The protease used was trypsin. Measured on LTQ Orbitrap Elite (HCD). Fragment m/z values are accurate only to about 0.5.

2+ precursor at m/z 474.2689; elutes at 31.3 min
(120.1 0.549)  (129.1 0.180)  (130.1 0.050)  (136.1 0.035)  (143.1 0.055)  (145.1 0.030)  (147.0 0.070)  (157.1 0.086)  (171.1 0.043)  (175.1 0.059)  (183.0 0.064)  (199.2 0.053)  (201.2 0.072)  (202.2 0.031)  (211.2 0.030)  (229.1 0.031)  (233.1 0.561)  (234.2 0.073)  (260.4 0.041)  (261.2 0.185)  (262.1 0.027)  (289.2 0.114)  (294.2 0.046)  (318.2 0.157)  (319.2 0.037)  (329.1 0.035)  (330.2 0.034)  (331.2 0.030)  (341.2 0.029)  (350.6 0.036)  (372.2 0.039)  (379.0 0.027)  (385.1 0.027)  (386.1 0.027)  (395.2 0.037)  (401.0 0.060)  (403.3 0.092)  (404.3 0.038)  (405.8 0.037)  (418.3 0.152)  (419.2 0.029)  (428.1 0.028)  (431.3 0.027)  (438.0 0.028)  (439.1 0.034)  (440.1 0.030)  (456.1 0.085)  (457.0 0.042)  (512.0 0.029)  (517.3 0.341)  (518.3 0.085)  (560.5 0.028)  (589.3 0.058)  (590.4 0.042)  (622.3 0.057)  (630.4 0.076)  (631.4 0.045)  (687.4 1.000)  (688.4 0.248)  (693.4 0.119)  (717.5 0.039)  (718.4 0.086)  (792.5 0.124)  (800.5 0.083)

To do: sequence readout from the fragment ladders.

The precursor has m/z 474.2689 and charge 2+, which gives a neutral mass of 946.523 Da.

y series, C-terminal end first, starting from the mass of water plus a proton (19.018):
y1 175.1: +156.1 = R
y ion 289.2: +114.1 = possibly N, or G + G
y ion 418.3: +129.1 = E
y ion 517.3: +99.0 = V
y ion 630.4: +113.1 = L/I
y ion 687.4: +57.0 = G
y ion 800.5: +113.1 = L/I
Final y -> MH+: 147.0 = F

b ladder from the N-terminus, baseline proton = 1.007:
b2 261.2: +260.2 = a gap consistent with E + M, or F + L/I, or L/I + M(+15.99), or P + Y
b3 318.2: +57.0 = G
b4 431.3: +113.1 = L/I

Combined: FLGLVE[114.1 Da]R. These steps give only the mass of each gap. L stands for leucine or isoleucine, which have the same mass.

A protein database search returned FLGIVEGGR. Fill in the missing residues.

- GG: calculated 114.043, observed 114.1
The whole peptide comes to 946.524 Da, against 946.523 measured.

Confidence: 99%
Annotation:
ion	m/z
y1-H2O	157.1
y1	175.1
a2	233.1
b2	261.2
y3	289.2
b3	318.2
a4	403.3
y4	418.3
y4 M+1	419.2
b4	431.3
y5	517.3
y5 M+1	518.3
y6	630.4
y7	687.4
y7 M+1	688.4
y8	800.5